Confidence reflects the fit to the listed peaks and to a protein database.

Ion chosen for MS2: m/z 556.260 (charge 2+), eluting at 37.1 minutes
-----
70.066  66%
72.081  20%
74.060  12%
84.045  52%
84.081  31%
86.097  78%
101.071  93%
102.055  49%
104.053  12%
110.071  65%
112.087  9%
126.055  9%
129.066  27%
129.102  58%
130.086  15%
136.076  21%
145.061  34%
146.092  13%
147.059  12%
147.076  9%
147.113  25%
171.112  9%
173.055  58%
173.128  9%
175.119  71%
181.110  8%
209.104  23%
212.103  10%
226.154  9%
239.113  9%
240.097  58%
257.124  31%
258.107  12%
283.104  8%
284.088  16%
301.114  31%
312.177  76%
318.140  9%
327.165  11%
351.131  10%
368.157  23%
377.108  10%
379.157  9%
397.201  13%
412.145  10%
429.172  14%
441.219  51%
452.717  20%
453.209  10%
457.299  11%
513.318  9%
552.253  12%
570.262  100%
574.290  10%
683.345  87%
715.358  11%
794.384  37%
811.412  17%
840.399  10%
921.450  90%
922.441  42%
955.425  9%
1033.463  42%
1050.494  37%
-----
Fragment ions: 175.12 = y1 +R; 312.18 = y2 +H; 441.22 = y3 +E; 570.26 = y4 +E; 683.35 = y5 +I; 811.41 = y6 +Q; 173.06 = b1 +[Carbamyl]-E; 301.11 = b2 +Q; 429.17 = b3 +Q; 552.25 = y4-H2O; 794.38 = y6-NH3; 397.20 = y6-H2O++; 921.45 = y7-H2O; 922.44 = y7-NH3; 283.10 = b2-H2O; 284.09 = b2-NH3; 412.15 = b3-NH3; 145.06 = a1; 257.12 = int. QQ; 84.05 = imm(E-H2O); 86.10 = imm(L/I); 101.07 = imm(Q); 102.06 = imm(E); 110.07 = imm(H); 112.09 = imm(R-NH3)
Match: [Carbamyl]-EQQIEEHR (prob. 0.90)
PTMs: carbamylation on the N-terminus
Formula: C44H70N16O18
Bond coverage: 7 of 7
Source protein: Drebrin (DBN1, Q16643)
Location: 229-236
Measured neutral mass: 1110.505 Da
Order not shown by the fragments: none

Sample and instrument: Source species: Homo sapiens. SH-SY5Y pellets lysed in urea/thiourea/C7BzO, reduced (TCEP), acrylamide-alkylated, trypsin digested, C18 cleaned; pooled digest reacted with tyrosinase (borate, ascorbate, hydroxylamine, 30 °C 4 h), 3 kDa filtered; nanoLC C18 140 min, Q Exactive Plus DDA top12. Sample details: strain: SH-SY5Y; material: cell lysate tryptic digest (pooled, untreated cells); treatment: none (unconverted control digest); dose: none. Proteolytic enzyme: trypsin.